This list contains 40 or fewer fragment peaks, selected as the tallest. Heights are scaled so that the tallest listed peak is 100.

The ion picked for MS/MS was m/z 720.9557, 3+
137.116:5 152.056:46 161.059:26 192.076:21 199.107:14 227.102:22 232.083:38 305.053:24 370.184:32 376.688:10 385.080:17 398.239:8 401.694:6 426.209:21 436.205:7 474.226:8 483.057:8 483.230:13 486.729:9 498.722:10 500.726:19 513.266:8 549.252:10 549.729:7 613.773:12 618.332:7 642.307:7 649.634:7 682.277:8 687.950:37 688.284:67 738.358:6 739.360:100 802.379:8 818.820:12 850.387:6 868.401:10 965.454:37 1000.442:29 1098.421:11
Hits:
  R(+10.01)K(+8.01)AEDS(+79.97)DS(+79.97)EPEPEDNVR(+10.01) [0.99]
Theoretical neutral mass: 2159.8404 Da | Observed mass: 2159.845 Da
Ion assignments: int EP-CO at 199.107 | int EP at 227.102 | y6^2+ at 370.184 | y3 at 398.239 | b7-H3PO4^2+ at 401.694 | y8-H2O^2+ at 474.226 | y8^2+ at 483.230 | y4 at 513.266 | b5 at 618.332 | y5 at 642.307 | int PEPEDN at 682.277 | y6 at 739.360 | b7-H3PO4 at 802.379 | y7-H2O at 850.387 | y7 at 868.401 | y8 at 965.454 | b9-H3PO4 at 1098.421

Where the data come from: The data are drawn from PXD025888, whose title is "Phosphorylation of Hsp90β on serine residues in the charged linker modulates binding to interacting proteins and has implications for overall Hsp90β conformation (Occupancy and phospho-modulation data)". Source organism: Homo sapiens. What were the spectra measured on? Orbitrap Fusion.